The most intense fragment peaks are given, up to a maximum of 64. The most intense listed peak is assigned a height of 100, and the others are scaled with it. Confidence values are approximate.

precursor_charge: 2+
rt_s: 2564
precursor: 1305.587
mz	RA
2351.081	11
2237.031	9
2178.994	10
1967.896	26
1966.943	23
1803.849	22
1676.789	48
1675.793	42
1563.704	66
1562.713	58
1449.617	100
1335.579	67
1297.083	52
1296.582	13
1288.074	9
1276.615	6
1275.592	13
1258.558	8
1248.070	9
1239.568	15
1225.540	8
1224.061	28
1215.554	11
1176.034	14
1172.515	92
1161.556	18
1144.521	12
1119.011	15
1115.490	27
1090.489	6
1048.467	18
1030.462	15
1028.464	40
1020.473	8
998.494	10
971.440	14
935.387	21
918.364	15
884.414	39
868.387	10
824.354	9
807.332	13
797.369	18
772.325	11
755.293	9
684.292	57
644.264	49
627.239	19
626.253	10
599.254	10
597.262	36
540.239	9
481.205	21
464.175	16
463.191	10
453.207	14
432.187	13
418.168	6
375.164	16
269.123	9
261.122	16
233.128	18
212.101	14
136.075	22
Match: YPNGPDYQLLNYGSGSSLSGSYRD
P(correct): 0.99
Modifications: none | Molecular formula: C114H164N30O41 | Backbone bonds with an ion: 20 of 23 | Taxon: Homo sapiens
Ions assigned:
1449.617 y14
1172.515 y12
1335.579 y13
1563.704 y15 M+1
1562.713 y15
684.292 y6
1297.083 precursor-NH3++
644.264 b6
1676.789 y16 M+1
1675.793 y16
1028.464 y10
884.414 y8
597.262 y5
1224.061 y23++
1115.490 y11
136.075 imm Y
1803.849 y17
481.205 internal PNGPD
935.387 b8
627.239 b6-NH3
233.128 a2
1161.556 b10
797.369 y7
1048.467 b9
375.164 b3
261.122 b2
1030.462 b9-H2O
918.364 b8-NH3
971.440 y9
453.207 y3
212.101 internal PN
807.332 b7
1296.582 precursor-H2O++
432.187 b4
1275.592 b11
1144.521 b10-NH3
1215.554 y23-NH3++
626.253 b6-H2O
2178.994 y20
269.123 internal PNG
540.239 y4
1020.473 a9
1258.558 b11-NH3

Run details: The sample was sourced from Homo sapiens. Fragmentation was carried out by HCD.